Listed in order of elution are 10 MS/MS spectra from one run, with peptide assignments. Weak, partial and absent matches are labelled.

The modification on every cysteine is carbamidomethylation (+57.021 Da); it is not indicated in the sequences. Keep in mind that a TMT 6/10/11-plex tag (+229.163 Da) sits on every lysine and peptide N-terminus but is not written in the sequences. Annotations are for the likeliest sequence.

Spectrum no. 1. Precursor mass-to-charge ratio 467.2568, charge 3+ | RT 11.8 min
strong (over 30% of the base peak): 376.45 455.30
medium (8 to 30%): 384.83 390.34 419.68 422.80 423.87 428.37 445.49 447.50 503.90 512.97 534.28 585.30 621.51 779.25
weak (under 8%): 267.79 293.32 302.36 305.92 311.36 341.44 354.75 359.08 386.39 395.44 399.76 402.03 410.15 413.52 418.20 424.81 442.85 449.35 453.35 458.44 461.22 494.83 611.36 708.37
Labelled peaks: 376.45 is y1 +K, 447.50 is y2 +A, 534.28 is y3 +S, 621.51 is y4 +S, 311.36 is y4 2+, 395.44 is y6 2+ +PA, 611.36 is b3 +TVT[+79.9663], 708.37 is b4 +P, 354.75 is b4 2+, 390.34 is b5 2+ +A, 512.97 is b8 2+ +SSA, 305.92 is b4-H3PO4 2+, 341.44 is b5-H3PO4 2+, 384.83 is b6-H3PO4 2+, 428.37 is b7-H3PO4 2+, 503.90 is b8-H2O 2+
Candidate: TVT[+79.9663]PASSAK
P(correct): 60%
Runners-up: T[+79.9663]VTPASSAK, 40%
Protein: Dihydropyrimidinase-related protein 2 (DPYSL2, Q16555)

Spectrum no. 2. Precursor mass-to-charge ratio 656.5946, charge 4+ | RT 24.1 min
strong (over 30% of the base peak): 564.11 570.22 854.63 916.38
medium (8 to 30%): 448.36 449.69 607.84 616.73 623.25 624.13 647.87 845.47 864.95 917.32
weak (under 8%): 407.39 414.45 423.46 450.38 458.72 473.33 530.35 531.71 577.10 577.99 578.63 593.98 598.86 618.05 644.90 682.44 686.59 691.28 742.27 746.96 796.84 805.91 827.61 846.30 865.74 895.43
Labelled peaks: 530.35 is y3 +PGK, 895.43 is y6 +PTS[+79.9663], 448.36 is y6 2+, 854.63 is y11 2+, 570.22 is y11 3+, 845.47 is b6, 916.38 is b7 +A, 864.95 is b12 2+, 846.30 is b6 isotope, 917.32 is b7 isotope
Candidate: VGEQDSAPTQEKPTS[+79.9663]PGK
P(correct): 80%
Runners-up: VGEQDSAPTQEKPT[+79.9663]SPGK, 5%
Protein: Sorbin and SH3 domain-containing protein 1 (SORBS1, Q9BX66)

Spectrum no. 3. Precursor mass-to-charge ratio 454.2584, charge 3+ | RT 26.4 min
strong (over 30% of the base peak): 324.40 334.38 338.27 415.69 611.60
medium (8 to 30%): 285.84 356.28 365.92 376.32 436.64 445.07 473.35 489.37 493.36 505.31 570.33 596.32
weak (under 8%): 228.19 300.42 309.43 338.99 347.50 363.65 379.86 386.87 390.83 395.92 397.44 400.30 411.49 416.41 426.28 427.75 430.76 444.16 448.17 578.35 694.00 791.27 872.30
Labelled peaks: 376.32 is y1 +K, 473.35 is y2 +P, 570.33 is y3 +P, 285.84 is y3 2+, 334.38 is y4 2+ +P, 426.28 is b2 +VP, 791.27 is b5 +S[+79.9663]TP, 445.07 is b6 2+ +P, 493.36 is b7 2+ +P, 596.32 is b4-H3PO4, 395.92 is b6-H3PO4 2+, 444.16 is b7-H3PO4 2+
Candidate: VPS[+79.9663]TPPPK
P(correct): 60%
Runners-up: VPST[+79.9663]PPPK, 40%
Protein: Splicing factor, arginine/serine-rich 19 (SCAF1, Q9H7N4)

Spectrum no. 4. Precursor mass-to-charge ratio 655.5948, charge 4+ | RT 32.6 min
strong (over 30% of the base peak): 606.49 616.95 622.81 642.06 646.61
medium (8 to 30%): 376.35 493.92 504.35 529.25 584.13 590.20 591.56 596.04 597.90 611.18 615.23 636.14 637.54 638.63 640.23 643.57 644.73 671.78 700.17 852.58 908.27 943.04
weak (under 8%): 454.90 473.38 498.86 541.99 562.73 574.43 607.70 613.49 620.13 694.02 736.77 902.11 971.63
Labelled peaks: 376.35 is y1 +K, 504.35 is y2 +Q, 591.56 is y3 +S, 622.81 is y10 2+, 943.04 is b14 2+, 971.63 is b15 2+ +G, 574.43 is y3-NH3, 498.86 is b6-H3PO4 2+, 596.04 is b8-H3PO4 2+, 852.58 is b13-H2O 2+
Candidate: SPVGKS[+79.9663]PPSTGSTYGSSQK
P(correct): 55%
Runners-up: S[+79.9663]PVGKSPPSTGSTYGSSQK, 35%
Protein: Thyroid hormone receptor-associated protein 3 (THRAP3, Q9Y2W1)

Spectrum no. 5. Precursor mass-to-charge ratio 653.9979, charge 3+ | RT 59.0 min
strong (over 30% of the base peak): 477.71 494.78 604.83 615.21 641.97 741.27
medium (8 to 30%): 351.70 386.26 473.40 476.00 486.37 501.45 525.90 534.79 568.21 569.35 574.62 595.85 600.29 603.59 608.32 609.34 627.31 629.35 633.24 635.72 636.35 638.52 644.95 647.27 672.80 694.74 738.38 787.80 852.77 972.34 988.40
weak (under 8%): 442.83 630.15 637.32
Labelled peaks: 988.40 is y6, 494.78 is y6 2+, 595.85 is y8 2+ +TT, 972.34 is b7, 477.71 is b7-H2O 2+
Candidate: EPINSTTPFNSS[+79.9663]K
P(correct): 55%
Runners-up: EPINSTTPFNS[+79.9663]SK, 30%
Protein: Protein ELYS (AHCTF1, Q8WYP5)

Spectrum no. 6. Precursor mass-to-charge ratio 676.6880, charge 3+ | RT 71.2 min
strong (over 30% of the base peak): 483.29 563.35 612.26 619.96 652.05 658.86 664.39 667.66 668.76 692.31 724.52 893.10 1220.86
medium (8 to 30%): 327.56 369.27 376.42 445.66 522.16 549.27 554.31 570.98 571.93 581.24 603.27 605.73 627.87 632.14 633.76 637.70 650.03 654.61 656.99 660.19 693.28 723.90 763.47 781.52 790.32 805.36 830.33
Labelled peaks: 369.27 is y3 +PPR, 692.31 is y6 +PPE, 805.36 is y7 +I, 522.16 is y9 2+ +TH, 570.98 is y10 2+ +P, 724.52 is y13 2+ +PPL, 581.24 is b3 +SPS[+79.9663], 612.26 is b9 2+, 790.32 is b6-H3PO4, 563.35 is b9-H3PO4 2+, 603.27 is b9-H2O 2+, 619.96 is b10-H3PO4 2+, 781.52 is b13-H3PO4 2+, 483.29 is b3-H3PO4 or y13 3+, 660.19 is b4-H2O or b10-H2O 2+, 830.33 is b13 2+ or b14-H3PO4 2+, 693.28 is y6 isotope
Candidate: SPS[+79.9663]PPLPTHIPPEPPR
P(correct): 45%
Runners-up: S[+79.9663]PSPPLPTHIPPEPPR, 40%
Protein: Phosphatase and actin regulator 4 (PHACTR4, Q8IZ21)

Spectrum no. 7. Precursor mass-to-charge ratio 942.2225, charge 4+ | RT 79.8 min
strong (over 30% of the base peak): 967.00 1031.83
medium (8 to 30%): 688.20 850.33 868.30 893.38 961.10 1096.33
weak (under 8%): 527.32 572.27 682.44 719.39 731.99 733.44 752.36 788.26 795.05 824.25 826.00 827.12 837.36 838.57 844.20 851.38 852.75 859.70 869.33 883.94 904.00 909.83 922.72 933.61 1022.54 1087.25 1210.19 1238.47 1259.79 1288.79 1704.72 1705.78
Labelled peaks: 1031.83 is y19 2+, 688.20 is y19 3+, 1096.33 is y20 2+ +E, 1238.47 is y24 2+, 826.00 is y24 3+, 1288.79 is y25 2+ +T, 859.70 is y25 3+, 967.00 is y28 3+ +PPQ, 868.30 is b6, 1704.72 is b15, 961.10 is y28-H2O 3+, 572.27 is b4-H3PO4, 850.33 is b6-H2O, 851.38 is b6-H2O isotope, 869.33 is b6 isotope, 1705.78 is b15 isotope
Candidate: TAST[+79.9663]PTPPQTGGGLEPQANGETPQVAVIVRPDDR
P(correct): 50%
Runners-up: TAS[+79.9663]TPTPPQTGGGLEPQANGETPQVAVIVRPDDR, 25%; TASTPT[+79.9663]PPQTGGGLEPQANGETPQVAVIVRPDDR, 5%; T[+79.9663]ASTPTPPQTGGGLEPQANGETPQVAVIVRPDDR, 5%
Protein: Eukaryotic translation initiation factor 4 gamma 1 (EIF4G1, Q04637)

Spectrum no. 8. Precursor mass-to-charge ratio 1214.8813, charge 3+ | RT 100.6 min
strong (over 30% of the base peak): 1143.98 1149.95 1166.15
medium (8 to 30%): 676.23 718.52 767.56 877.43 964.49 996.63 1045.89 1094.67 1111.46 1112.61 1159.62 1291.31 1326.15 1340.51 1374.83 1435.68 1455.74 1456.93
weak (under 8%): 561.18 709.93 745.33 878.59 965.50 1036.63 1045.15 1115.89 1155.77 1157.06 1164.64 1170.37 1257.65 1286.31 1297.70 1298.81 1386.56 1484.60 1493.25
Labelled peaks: 877.43 is y6, 964.49 is y7 +S, 1111.46 is y8 +F, 1297.70 is y10 +SV, 1455.74 is y12 +SA, 1484.60 is y22 2+, 561.18 is b3 +SED, 676.23 is b4 +D, 709.93 is b8 2+, 767.56 is b9 2+ +D, 1340.51 is b19 2+, 745.33 is b5-H3PO4, 1435.68 is b9-H3PO4, 718.52 is b9-H3PO4 2+, 1045.89 is b14-H3PO4 2+, 1257.65 is b18-H2O 2+, 1291.31 is b19-H3PO4 2+, 1374.83 is b20-H2O 2+ or b20-NH3 2+, 878.59 is y6 isotope, 965.50 is y7 isotope, 1112.61 is y8 isotope
Candidate: SEDDS[+79.9663]AKFDS[+79.9663]NEEDSASVFSPSFGLK
P(correct): 70%
Runners-up: SEDDS[+79.9663]AKFDSNEEDS[+79.9663]ASVFSPSFGLK, 10%

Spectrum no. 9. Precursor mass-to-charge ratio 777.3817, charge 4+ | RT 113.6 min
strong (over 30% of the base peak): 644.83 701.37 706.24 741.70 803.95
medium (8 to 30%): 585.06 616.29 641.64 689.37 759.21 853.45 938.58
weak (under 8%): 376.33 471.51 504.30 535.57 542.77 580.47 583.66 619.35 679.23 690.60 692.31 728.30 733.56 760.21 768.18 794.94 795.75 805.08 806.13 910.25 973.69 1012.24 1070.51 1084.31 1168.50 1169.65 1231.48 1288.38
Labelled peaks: 376.33 is y1 +K, 504.30 is y2 +Q, 803.95 is y12 2+, 853.45 is y13 2+ +V, 910.25 is y14 2+ +L, 938.58 is y15 2+ +G, 1012.24 is y16 2+ +F, 1084.31 is b7, 1231.48 is b8 +F, 616.29 is b8 2+, 1288.38 is b9 +G, 644.83 is b9 2+, 794.94 is y12-H2O 2+, 741.70 is b11-H2O 2+, 585.06 is a3
Candidate: SES[+79.9663]NEDLFGLVPFDEITGSQQQK
P(correct): 55%
Runners-up: S[+79.9663]ESNEDLFGLVPFDEITGSQQQK, 35%
Protein: BMP-2-inducible protein kinase (BMP2K, Q9NSY1)

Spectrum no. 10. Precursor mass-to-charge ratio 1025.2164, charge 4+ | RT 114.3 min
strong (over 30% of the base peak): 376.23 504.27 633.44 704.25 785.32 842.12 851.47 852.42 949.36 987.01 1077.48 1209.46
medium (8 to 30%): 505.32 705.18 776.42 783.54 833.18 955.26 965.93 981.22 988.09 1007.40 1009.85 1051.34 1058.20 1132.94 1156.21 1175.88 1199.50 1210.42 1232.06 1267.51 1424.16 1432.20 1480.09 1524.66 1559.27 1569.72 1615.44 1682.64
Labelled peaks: 376.23 is y1 +K, 504.27 is y2 +Q, 633.44 is y3 +E, 704.25 is y4 +A, 851.47 is y5 +F, 783.54 is y12 2+, 949.36 is y15 2+ +M[+15.9949]AL, 1058.20 is y17 2+ +AM[+15.9949], 1569.72 is b12, 785.32 is b12 2+, 1682.64 is b13 +L, 842.12 is b13 2+, 1267.51 is b21 2+, 1432.20 is b24 2+ +DQS, 1051.34 is y7 or b8-NH3, 1480.09 is b25-H2O 2+ or b25-NH3 2+, 705.18 is y4 isotope, 852.42 is y5 isotope
Candidate: ALGGEDS[+79.9663]ENEEELGDEAM[+15.9949]M[+15.9949]ALDQSLASLFAEQK
P(correct): 85%
Chemical formula: C162[13C]8H272N39[15N]2O69PS2
Bonds covered: 11 of 32
Protein: Myb-binding protein 1A (MYBBP1A, Q9BQG0)

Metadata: Taxonomy: Homo sapiens. Sample details: strain: HEK293T; material: cells; extract: phosphopeptide enrichment (Fe-NTA); fraction: 5. Peptides were produced with trypsin as the protease. Tandem mass spectra were obtained on Orbitrap Fusion Lumos by means of CID fragmentation. Fragment tolerance: 0.5 m/z.